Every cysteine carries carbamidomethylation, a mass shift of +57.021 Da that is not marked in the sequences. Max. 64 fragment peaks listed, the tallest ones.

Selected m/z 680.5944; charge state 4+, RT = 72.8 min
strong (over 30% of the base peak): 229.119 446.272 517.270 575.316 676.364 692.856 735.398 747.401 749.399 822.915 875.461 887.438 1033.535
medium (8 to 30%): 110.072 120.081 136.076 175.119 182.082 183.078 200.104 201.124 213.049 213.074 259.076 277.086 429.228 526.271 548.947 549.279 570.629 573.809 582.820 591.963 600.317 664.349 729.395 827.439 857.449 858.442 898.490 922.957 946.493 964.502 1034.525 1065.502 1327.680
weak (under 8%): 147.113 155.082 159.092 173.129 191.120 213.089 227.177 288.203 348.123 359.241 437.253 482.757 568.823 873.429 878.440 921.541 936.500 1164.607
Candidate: ISVHYNIHSLYGLM(ox)EAQATESALR [confident, 99%]
Monoisotopic mass: 2718.3436 Da
Mass error: +1.8 ppm
Cleavages seen: 20 of 23
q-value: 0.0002
Precursor neutral mass: 2718.348 Da
Residues whose order the peaks leave open: I1-S2, V3-H4, N6-I7
Annotation: y1 175.119, y2 288.203, y3 359.241, y4 446.272, y5 575.316, y6 676.364, y7 747.401, y8 875.461, y9 946.493, y16++ 878.440, b2 201.124, b4 437.253, b5 600.317, b7 827.439, b8 964.502, b8++ 482.757, b9++ 526.271, b10 1164.607, b10++ 582.820, b11 1327.680, b11++ 664.349, b12++ 692.856, b13++ 749.399, b14++ 822.915, b14+++ 548.947, b15++ 887.438, b15+++ 591.963, b16++ 922.957, y7-H2O 729.395, y8-H2O 857.449, y8-NH3 858.442, y8-H2O++ 429.228, b9-H2O 1033.535, b9-H2O++ 517.270, b10-H2O++ 573.809, a2 173.129, int(AQ) 200.104, int(M(ox)E-H2O) 259.076, int(M(ox)E) 277.086, int(M(ox)EA) 348.123, immonium H 110.072, immonium Y 136.076, b14+++ isotope 549.279

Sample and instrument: Sample organism: Danio rerio. Experimental condition: material: gastrointestinal tract. Digested with trypsin. MS2 spectra: HCD, acquired on Q Exactive HF.